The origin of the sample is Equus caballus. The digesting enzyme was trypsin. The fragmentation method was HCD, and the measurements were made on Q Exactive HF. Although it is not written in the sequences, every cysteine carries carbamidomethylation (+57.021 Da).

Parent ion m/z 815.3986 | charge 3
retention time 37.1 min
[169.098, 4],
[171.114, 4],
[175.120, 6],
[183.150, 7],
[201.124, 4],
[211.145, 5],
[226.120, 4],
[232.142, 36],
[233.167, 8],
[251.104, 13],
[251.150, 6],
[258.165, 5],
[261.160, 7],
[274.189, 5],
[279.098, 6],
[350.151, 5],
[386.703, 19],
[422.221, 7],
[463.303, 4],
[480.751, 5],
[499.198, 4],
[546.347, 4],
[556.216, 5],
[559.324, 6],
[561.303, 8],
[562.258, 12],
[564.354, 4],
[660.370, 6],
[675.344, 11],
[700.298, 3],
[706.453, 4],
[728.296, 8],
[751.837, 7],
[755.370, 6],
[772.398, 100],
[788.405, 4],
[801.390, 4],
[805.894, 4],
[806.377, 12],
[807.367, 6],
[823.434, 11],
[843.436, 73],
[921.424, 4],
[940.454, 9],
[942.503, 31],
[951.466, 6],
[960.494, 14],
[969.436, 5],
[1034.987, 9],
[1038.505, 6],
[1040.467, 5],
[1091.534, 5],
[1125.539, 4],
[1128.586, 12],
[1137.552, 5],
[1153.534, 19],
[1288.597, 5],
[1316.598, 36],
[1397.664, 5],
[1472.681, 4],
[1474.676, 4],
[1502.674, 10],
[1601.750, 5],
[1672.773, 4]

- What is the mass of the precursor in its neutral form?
  In daltons, 2443.174, from (m/z − 1.00728) × 3.

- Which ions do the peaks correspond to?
  175.12 y1 | 232.14 y2 | 562.26 y5 | 675.34 y6 | 772.40 y7 | 386.70 y7++ | 843.44 y8 | 422.22 y8++ | 942.50 y9 | 1128.59 y10 | 279.10 b2 | 728.30 b6 | 1153.53 b11 | 1316.60 b12 | 1502.67 b13 | 751.84 b13++ | 1601.75 b14 | 1672.77 b15 | 755.37 y7-NH3 | 251.10 a2 | 1125.54 a11 | 1288.60 a12 | 1474.68 a13 | 169.10 int. AP | 171.11 int. GL | 183.15 int. PL-CO | 211.15 int. PL | 226.12 int. PQ | 350.15 int. YW

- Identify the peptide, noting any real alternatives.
  DYSPQHPGTGLYWVAPLNTDGR
Estimated confidence: 99%

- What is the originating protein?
  Olfactomedin 4 (OLFM4, F7DPZ6), residues 266 to 287.

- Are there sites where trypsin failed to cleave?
  Missed cleavages: none.

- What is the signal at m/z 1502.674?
  mz=1502.674; ion=b13; description=the first 13 residues (DYSPQHPGTGLYW), charge 1+

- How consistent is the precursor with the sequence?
  The expected m/z is 815.3925, making the error +7.5 ppm.